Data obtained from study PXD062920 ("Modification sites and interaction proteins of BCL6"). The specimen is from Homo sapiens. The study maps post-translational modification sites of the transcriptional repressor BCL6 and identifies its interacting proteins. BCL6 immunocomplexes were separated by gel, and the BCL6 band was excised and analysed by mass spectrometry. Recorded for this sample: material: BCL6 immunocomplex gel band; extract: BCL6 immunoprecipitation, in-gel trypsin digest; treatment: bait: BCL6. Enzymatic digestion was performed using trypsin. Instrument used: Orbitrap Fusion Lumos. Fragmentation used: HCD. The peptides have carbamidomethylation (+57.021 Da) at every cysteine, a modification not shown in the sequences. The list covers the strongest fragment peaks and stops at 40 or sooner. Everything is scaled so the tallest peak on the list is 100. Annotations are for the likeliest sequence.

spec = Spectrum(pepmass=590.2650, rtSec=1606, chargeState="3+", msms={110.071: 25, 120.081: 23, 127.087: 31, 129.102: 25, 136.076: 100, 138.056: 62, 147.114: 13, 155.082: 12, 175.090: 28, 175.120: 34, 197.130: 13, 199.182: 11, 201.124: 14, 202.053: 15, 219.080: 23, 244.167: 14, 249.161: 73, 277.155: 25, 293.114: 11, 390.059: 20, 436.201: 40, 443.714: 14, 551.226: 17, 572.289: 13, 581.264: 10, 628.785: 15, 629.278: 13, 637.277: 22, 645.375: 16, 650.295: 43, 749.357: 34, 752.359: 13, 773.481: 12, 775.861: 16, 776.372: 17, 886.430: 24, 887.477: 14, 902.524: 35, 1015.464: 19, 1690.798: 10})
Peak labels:
  175.120 y1
  436.201 y3
  551.226 y4
  650.295 y5
  749.357 y6
  886.430 y7
  443.714 y7^2
  1015.464 y8
  775.861 y12^2
  219.080 b2
  628.785 y10-18^2
  629.278 y10-17^2
  155.082 b2-64
  249.161 internal-YL-28
  277.155 internal-YL
  110.071 Imm-H
  136.076 Imm-Y
Best hit: AM(ox)YLQMEHVVDTCR [99%]
Mods: oxidation on M2
Molecular formula: C73H117N21O24S3
Precursor mass error: -0.6 ppm
Explained intensity: 54%
Backbone bonds with an ion: 8 of 13
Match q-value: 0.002
Source protein: B-cell lymphoma 6 protein (BCL6, P41182)
Species: Homo sapiens
Termini: one end was not made by the enzyme
Order not fixed by the main ion series: A1-M2, Y3-M6, T12-C13